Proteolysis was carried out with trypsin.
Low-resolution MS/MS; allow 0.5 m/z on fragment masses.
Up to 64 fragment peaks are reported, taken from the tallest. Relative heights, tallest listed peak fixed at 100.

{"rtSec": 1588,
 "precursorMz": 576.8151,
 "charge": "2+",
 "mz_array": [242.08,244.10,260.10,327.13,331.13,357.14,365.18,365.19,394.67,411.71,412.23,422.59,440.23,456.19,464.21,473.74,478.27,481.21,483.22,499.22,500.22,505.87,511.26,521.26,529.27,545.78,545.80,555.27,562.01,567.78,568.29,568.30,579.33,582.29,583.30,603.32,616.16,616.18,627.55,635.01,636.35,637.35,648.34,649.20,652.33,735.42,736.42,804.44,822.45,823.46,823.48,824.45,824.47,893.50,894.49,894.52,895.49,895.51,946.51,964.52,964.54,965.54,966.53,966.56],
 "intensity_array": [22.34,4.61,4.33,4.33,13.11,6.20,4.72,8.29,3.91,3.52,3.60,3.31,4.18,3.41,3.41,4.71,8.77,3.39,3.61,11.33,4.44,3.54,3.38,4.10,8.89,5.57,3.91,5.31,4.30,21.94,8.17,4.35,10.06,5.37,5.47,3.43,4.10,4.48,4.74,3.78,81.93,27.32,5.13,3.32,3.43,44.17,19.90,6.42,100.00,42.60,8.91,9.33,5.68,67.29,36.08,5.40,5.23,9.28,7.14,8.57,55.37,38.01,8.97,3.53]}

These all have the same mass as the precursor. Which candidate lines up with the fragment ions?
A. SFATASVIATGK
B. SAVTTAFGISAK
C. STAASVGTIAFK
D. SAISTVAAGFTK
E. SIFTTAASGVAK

Choice C (STAASVGTIAFK).

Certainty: 99%
Fragment annotation:
- 242.08: b3-H2O
- 260.10: b3
- 331.13: b4
- 365.19: y3
- 411.71: y8^2+
- 478.27: y4
- 499.22: b6-H2O
- 500.22: b6-H2O isotope
- 567.78: prec-H2O^2+
- 579.33: y5
- 636.35: y6
- 637.35: y6 isotope
- 735.42: y7
- 736.42: y7 isotope
- 804.44: y8-H2O
- 822.45: y8
- 823.46: y8 isotope
- 893.50: y9
- 894.49: y9 isotope
- 946.51: y10-H2O
- 964.54: y10
- 965.54: y10 isotope